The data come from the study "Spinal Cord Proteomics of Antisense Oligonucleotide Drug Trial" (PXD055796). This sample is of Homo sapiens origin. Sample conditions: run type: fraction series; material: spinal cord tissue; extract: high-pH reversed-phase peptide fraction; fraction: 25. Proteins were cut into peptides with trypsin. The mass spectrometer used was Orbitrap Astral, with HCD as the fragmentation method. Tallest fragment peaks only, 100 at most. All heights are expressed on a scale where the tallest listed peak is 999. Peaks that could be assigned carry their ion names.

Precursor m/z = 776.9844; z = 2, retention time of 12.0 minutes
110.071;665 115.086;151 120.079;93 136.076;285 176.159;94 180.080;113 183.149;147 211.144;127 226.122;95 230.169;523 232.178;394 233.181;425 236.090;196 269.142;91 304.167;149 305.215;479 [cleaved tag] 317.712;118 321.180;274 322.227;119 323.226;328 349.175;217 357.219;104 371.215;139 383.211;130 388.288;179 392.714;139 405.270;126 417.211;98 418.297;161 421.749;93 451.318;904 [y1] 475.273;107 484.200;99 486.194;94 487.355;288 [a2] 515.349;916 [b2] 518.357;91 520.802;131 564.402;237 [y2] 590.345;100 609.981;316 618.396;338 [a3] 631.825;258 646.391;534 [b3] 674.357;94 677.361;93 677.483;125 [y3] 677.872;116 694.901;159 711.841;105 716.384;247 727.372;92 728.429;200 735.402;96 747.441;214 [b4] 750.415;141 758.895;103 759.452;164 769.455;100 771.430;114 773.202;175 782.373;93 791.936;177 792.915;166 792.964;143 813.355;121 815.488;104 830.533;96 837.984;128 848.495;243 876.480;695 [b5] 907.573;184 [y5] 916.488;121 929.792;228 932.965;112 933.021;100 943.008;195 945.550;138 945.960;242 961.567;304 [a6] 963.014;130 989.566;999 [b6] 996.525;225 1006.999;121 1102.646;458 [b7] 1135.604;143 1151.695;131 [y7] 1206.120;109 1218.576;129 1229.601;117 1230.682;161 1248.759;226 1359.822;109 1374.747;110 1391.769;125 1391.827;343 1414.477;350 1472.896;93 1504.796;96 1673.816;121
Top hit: [TMTpro]-PLMTELLK[TMTpro] (0.99)
Molecular formula: C59[13C]14H127N11[15N]4O18S; Matched intensity: 33%; Bonds covered: 7 of 7; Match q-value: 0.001